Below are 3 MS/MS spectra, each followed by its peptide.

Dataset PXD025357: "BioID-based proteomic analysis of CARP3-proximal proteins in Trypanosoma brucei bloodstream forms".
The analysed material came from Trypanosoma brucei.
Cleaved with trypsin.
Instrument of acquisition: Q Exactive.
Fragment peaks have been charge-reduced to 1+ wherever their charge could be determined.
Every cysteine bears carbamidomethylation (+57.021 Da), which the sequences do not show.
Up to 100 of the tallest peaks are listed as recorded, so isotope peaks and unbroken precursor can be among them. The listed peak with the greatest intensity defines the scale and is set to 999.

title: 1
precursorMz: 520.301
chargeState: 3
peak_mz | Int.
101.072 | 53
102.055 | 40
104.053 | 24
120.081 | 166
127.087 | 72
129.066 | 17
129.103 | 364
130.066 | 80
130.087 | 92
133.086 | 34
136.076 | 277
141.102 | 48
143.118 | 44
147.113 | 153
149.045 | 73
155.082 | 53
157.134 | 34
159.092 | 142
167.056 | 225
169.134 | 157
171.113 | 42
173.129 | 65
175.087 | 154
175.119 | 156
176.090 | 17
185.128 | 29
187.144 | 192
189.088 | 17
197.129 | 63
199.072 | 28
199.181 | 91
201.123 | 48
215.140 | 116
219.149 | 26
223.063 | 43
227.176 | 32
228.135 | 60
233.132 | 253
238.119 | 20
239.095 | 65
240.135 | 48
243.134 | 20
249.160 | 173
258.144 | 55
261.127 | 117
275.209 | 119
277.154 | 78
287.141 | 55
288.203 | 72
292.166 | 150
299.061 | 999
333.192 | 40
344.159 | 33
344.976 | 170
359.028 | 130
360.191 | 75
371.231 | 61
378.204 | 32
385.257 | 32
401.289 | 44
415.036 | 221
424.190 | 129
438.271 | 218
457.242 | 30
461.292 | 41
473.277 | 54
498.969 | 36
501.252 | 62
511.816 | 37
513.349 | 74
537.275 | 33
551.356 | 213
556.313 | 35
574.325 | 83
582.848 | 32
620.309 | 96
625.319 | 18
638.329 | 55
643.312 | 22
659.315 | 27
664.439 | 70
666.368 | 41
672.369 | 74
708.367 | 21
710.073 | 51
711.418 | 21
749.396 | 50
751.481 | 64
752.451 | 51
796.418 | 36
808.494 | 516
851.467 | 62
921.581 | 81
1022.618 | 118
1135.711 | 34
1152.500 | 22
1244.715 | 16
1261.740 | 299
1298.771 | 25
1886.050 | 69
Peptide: M[+15.9949]LYLTLGSLIYKK (near certain)
PTMs: oxidation on M1
Molecular formula: C74H123N15O19S
Calculated mass: 1557.8840 Da
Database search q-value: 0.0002
Observed mass: 1557.881 Da
Peak annotations: y(1)+ (147.113), y(2)+ (275.209), y(3)+ (438.271), y(4)+ (551.356), y(5)+ (664.439), y(7)+ (808.494), y(8)+ (921.581), y(8)++ (461.292), y(9)+ (1022.618), y(9)++ (511.816), y(10)+ (1135.711), y(11)+ (1298.771), b(2)+ (261.127), b(3)+ (424.190), b(4)+ (537.275), b(5)+ (638.329), y(1)-H2O+ (129.103), y(1)-NH3+ (130.087), b(2)-CH4SO+ (197.129), b(3)-CH4SO+ (360.191), b(4)-CH4SO+ (473.277), b(5)-CH4SO+ (574.325), b(5)-H2O+ (620.309), a(2)+ (233.132), prec-CH4SO+++ (498.969), int. LGS-H2O (240.135), int. LGS (258.144), int. LGSL (371.231), int. YLT (378.204), imm M (104.053), imm Y (136.076)

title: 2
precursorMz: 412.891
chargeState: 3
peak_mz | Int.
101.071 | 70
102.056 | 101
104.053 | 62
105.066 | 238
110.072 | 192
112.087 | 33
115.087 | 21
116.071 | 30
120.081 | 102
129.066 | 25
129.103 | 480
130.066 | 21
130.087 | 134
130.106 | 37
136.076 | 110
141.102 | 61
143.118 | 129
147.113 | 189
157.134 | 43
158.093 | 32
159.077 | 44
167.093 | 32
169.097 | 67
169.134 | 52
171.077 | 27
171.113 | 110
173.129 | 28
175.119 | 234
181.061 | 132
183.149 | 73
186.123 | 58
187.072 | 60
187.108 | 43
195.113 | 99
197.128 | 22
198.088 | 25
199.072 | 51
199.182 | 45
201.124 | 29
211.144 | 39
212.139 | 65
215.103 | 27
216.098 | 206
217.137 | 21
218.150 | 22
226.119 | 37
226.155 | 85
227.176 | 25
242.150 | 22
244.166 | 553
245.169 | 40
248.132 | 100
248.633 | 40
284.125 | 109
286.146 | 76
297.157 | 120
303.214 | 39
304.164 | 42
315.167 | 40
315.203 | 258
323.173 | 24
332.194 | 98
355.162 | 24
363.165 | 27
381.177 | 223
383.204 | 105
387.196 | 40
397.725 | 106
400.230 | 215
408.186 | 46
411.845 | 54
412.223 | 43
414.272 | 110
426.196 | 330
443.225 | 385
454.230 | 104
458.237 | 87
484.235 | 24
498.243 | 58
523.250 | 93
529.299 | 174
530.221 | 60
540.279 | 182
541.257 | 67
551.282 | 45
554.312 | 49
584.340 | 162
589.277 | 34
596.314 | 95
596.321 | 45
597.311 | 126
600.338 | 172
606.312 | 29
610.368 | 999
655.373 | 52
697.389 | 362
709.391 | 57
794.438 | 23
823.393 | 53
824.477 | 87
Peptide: KGEQPPADVAPK (near certain)
PTMs: none
Molecular formula: C54H89N15O18
Calculated mass: 1235.6510 Da
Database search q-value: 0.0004
Observed mass: 1235.651 Da
Peak annotations: y(1)+ (147.113), y(2)+ (244.166), y(3)+ (315.203), y(5)+ (529.299), y(6)+ (600.338), y(7)+ (697.389), y(8)+ (794.438), y(8)++ (397.725), b(2)+ (186.123), b(3)+ (315.167), b(4)+ (443.225), b(5)+ (540.279), b(8)+ (823.393), y(1)-H2O+ (129.103), y(1)-NH3+ (130.087), y(2)-H2O+ (226.155), b(2)-NH3+ (169.097), b(3)-H2O+ (297.157), b(4)-NH3+ (426.196), b(5)-NH3+ (523.250), int. PAD (284.125), int. QPP (323.173), int. EQP (355.162), int. PPAD (381.177), int. PADVA (454.230), int. PPADVA (551.282), imm Q (101.071), imm E (102.056), y(1)-H2O+ M+1 (130.106), y(2)+ M+1 (245.169)

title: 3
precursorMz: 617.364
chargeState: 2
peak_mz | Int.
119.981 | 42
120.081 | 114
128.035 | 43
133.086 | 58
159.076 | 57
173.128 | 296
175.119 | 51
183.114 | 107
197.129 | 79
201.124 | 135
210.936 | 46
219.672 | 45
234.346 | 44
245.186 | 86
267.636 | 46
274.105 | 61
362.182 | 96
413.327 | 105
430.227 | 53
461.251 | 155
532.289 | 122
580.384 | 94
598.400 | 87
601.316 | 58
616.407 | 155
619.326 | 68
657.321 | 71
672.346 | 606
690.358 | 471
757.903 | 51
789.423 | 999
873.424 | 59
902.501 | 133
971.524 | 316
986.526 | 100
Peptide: [-17.0265]-QLHVASAVLSLL (near certain)
PTMs: cyclisation to pyroglutamate on the N-terminus
Molecular formula: C57H96N14O16
Calculated mass: 1232.7129 Da
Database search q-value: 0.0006
Observed mass: 1232.713 Da
Peak annotations: y(2)+ (245.186), b(3)+ (362.182), b(4)+ (461.251), b(5)+ (532.289), b(6)+ (619.326), b(7)+ (690.358), b(8)+ (789.423), b(9)+ (902.501), b(6)-H2O+ (601.316), b(7)-H2O+ (672.346), b(10)-H2O+ (971.524), a(2)+ (197.129), int. AS (159.076), int. LS-CO (173.128), int. LS-H2O (183.114), int. LS (201.124)